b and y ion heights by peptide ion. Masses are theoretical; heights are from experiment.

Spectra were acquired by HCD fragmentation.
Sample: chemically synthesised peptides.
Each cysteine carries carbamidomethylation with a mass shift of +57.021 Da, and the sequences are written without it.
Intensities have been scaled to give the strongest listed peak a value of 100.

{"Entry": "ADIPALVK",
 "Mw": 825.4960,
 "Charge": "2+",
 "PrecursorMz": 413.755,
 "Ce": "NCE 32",
 "peakList": [[147.113,19,"y1"],[187.071,22,"b2"],[246.181,17,"y2"],[264.181,14,"y5++"],[300.155,2,"b3"],[320.723,1,"y6++"],[359.265,13,"y3"],[397.208,3,"b4"],[430.302,11,"y4"],[527.355,100,"y5"],[640.439,15,"y6"],[755.466,6,"y7"]]}

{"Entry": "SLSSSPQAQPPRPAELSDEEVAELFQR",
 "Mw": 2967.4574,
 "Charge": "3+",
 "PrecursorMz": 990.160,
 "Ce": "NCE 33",
 "peakList": [[175.119,7,"y1"],[201.123,18,"b2"],[288.155,7,"b3"],[303.178,1,"y2"],[450.246,2,"y3"],[462.219,1,"b5"],[563.330,8,"y4"],[687.331,1,"b7"],[692.373,4,"y5"],[758.368,1,"b8"],[763.410,9,"y6"],[862.478,8,"y7"],[866.923,1,"y15++"],[886.427,1,"b9"],[944.974,2,"y16++"],[991.521,5,"y8"],[993.500,5,"y17++"],[1042.026,100,"y18++"],[1106.056,8,"y19++"],[1120.563,13,"y9"],[1141.574,21,"y20++"],[1205.604,6,"y21++"],[1235.590,3,"y10"],[1254.130,67,"y22++"],[1297.646,12,"y23++"],[1322.622,4,"y11"],[1333.651,1,"b25++"],[1333.686,1,"b13"],[1341.162,9,"y24++"],[1384.678,17,"y25++"],[1435.706,3,"y12"],[1732.839,5,"y15"]]}

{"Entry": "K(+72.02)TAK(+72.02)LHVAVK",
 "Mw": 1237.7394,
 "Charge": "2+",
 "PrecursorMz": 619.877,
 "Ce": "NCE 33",
 "peakList": [[147.113,44,"y1"],[246.181,21,"y2"],[302.171,33,"b2"],[317.218,38,"y3"],[373.208,22,"b3"],[412.237,12,"b6++"],[416.287,25,"y4"],[433.777,3,"y7++"],[461.771,11,"b7++"],[469.295,11,"y8++"],[497.290,22,"b8++"],[519.819,9,"y9++"],[546.824,3,"b9++"],[553.346,35,"y5"],[573.324,13,"b4"],[666.430,37,"y6"],[686.408,5,"b5"],[823.467,24,"b6"],[866.546,31,"y7"],[922.536,19,"b7"],[937.583,100,"y8"],[993.573,24,"b8"],[1038.631,57,"y9"],[1092.641,17,"b9"]]}